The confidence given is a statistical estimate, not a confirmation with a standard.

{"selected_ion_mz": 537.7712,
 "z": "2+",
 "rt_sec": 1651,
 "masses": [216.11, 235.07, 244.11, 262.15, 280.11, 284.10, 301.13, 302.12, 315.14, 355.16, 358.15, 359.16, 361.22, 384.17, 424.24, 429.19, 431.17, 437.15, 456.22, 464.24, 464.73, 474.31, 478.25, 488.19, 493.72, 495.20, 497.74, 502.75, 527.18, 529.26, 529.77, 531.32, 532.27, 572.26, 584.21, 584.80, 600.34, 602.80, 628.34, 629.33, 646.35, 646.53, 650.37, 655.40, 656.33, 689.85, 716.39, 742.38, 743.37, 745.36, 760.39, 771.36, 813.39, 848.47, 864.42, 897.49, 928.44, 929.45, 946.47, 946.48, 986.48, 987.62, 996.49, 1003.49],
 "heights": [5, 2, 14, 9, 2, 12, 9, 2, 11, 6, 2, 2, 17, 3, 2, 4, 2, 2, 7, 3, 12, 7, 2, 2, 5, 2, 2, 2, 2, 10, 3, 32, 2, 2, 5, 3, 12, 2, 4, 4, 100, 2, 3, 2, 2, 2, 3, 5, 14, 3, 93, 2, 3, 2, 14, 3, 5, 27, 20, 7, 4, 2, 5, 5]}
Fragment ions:
* 216.11 = int. GW-CO
* 244.11 = int. GW
* 262.15 = y2
* 301.13 = int. WN
* 315.14 = b3
* 361.22 = y3
* 429.19 = b4
* 474.31 = y4
* 527.18 = b5-NH3
* 529.26 = prec-NH3^2+
* 531.32 = y5
* 584.21 = b6-NH3
* 628.34 = y6-H2O
* 629.33 = y6-NH3
* 646.35 = y6
* 742.38 = y7-H2O
* 743.37 = y7-NH3
* 760.39 = y7
* 813.39 = b8
* 929.45 = y8-NH3
* 946.47 = y8
* 1003.49 = y9
Peptide candidates: {"AGWNN[Deamidated]GLVSR": 0.99}
Calculated mass: 1073.5254 Da
Error: +2.3 ppm
Intensity explained: 72%
Bonds covered: 8 of 9
Species: Caulobacter vibrioides
Precursor neutral mass: 1073.528 Da

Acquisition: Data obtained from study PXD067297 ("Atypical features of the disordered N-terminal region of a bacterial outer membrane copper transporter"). The sample was obtained from Caulobacter vibrioides NA1000. Experimental condition: strain: NA1000; medium: PYE. Proteolytic enzyme: trypsin. Acquired on timsTOF Pro.